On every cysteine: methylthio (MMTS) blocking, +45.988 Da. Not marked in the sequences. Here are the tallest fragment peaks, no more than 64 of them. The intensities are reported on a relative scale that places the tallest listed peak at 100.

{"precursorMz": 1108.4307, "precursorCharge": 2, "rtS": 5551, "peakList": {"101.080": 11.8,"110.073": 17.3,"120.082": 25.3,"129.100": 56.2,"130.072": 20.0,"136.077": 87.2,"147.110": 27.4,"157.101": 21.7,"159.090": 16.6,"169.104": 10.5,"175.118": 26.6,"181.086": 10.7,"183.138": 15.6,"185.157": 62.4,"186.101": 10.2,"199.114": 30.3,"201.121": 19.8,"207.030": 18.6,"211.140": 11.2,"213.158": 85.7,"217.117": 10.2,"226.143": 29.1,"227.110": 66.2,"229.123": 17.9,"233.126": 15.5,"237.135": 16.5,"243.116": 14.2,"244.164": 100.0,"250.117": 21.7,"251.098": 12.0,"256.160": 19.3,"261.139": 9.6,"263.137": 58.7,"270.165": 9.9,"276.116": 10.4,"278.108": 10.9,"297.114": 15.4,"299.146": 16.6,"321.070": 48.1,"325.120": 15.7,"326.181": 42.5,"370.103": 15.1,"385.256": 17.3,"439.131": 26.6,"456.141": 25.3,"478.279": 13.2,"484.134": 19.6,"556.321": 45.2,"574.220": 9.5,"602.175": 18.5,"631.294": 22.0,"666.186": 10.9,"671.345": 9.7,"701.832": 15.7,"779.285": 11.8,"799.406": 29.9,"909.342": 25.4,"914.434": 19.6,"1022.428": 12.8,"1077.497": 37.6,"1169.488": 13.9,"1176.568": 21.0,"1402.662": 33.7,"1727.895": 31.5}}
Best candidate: GCNYYSANGAFICEGQSDPK (confidence 0.90)
PTMs: only the fixed ones; Precursor error: -0.5 ppm; Share of listed intensity explained: 27%; Bonds covered: 8 of 19; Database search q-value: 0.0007; Observed mass: 2214.847 Da; Order not shown by the fragments: G1-N3, Y5-A10, C13-E14, G15-D18
Ions assigned: 147.110: y1, 244.164: y2, 631.294: y6, 909.342: y8, 1022.428: y9, 1169.488: y10, 321.070: b3, 484.134: b4, 129.100: y1-H2O, 120.082: immonium F, 136.077: immonium Y

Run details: Sampled organism(s): Solanum tuberosum. Sample details: material: tuber tissue. The protease here was trypsin. The spectra were recorded on Q Exactive.